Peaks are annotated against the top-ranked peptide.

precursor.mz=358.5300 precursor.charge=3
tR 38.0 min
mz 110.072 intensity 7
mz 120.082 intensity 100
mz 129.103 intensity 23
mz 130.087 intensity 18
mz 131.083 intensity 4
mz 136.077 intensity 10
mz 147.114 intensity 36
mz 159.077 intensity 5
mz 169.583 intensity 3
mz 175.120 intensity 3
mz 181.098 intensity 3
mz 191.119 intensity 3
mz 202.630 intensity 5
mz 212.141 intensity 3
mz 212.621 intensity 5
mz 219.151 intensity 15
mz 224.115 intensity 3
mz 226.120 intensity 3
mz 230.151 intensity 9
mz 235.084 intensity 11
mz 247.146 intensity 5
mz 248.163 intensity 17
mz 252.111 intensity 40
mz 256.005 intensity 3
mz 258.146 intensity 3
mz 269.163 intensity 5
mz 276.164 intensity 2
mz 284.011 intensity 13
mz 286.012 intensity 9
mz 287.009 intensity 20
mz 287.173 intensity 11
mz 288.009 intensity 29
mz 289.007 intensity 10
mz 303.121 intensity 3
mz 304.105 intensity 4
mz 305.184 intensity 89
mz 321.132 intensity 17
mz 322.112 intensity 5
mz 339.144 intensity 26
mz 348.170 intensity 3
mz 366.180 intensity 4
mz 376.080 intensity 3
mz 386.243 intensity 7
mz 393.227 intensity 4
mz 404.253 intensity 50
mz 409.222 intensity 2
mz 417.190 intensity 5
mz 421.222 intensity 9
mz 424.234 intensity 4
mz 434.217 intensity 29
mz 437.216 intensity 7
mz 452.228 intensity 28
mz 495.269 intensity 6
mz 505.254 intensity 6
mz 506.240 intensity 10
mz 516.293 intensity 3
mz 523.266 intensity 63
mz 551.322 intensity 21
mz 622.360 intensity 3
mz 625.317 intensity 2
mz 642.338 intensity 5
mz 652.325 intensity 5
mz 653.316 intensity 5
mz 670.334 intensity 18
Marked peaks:
147.114,y1
248.163,y2
305.184,y3
404.253,y4
202.630,y4++
551.322,y5
276.164,y5++
622.360,y6
252.111,b2
339.144,b3
452.228,b4
523.266,b5
670.334,b6
129.103,y1-H2O
130.087,y1-NH3
230.151,y2-H2O
287.173,y3-H2O
386.243,y4-H2O
235.084,b2-NH3
321.132,b3-H2O
434.217,b4-H2O
505.254,b5-H2O
506.240,b5-NH3
652.325,b6-H2O
224.115,a2
424.234,a4
495.269,a5
642.338,a6
131.083,internal GT-CO
159.077,internal GT
219.151,internal FV-CO
247.146,internal FV
258.146,internal VGT
409.222,internal HSLA
110.072,Imm-H
120.082,Imm-F
Putative peptide: NHSLAFVGTK
Probability: 0.90
Other possibilities: nothing close
Mods: none; Chemical formula: C48H76N14O14; Error: +1.5 ppm; Share of listed intensity explained: 80%; Source protein: Plexin-A4 (PLXNA4, Q9HCM2); Taxon: Homo sapiens

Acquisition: The sample was prepared from Homo sapiens. Peptides were generated by digestion with trypsin. The fragments were produced by HCD.